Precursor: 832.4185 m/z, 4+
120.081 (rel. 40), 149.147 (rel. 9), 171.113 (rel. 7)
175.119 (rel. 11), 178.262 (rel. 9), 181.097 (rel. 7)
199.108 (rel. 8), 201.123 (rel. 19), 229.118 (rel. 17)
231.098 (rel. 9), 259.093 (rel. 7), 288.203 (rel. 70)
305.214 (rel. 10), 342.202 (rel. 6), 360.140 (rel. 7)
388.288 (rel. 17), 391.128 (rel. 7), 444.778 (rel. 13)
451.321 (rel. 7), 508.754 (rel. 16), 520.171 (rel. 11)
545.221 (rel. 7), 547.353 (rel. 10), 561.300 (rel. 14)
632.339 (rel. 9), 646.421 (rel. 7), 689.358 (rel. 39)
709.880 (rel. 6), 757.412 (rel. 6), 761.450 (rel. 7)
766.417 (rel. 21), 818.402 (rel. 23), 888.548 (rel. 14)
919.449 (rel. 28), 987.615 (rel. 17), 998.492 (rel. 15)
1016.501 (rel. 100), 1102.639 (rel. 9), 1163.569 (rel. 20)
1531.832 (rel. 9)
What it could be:
1) DLLNK[+304.2071]VDSDNLC[+57.0215]TEEIFPTEGAGTDLR, confident
PTMs: a TMTpro tag on K5 and carbamidomethylation on C12 | Precursor mass error: +4.2 ppm | Backbone bonds with an ion: 16 of 26 | Organism: Mus musculus | Observed mass: 3325.645 Da
Matched peaks: F immonium at 120.08 | internal PT-28 at 171.11 | y1 at 175.12 | internal PT-18 at 181.10 | internal PT at 199.11 | a2 at 201.12 | b2 at 229.12 | internal TE at 231.10 | internal EE at 259.09 | y2 at 288.20 | whole tag at 305.21 | b3 at 342.20 | internal TEE at 360.14 | internal C[+57.0215]TE at 391.13 | b5^2+ at 444.78 | y10^2+ at 508.75 | internal C[+57.0215]TEE at 520.17 | internal NK[+304.2071] at 547.35 | y5 at 561.30 | y6 at 632.34 | internal NK[+304.2071]V at 646.42 | y7 at 689.36 | b10^2+ at 709.88 | b11-18^2+ at 757.41 | internal NK[+304.2071]VD at 761.45 | b11^2+ at 766.42 | y8 at 818.40 | b5 at 888.55 | y9 at 919.45 | b6 at 987.62 | y10-18 at 998.49 | y10 at 1016.50 | b7 at 1102.64 | y11 at 1163.57 | b11 at 1531.83

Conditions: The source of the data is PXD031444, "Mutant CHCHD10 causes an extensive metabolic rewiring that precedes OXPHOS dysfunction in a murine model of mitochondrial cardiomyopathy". The analysed material came from Mus musculus. Conditions of this sample: material: heart. The proteins underwent trypsin digestion. MS instrument: Orbitrap Fusion Lumos | fragmentation: HCD.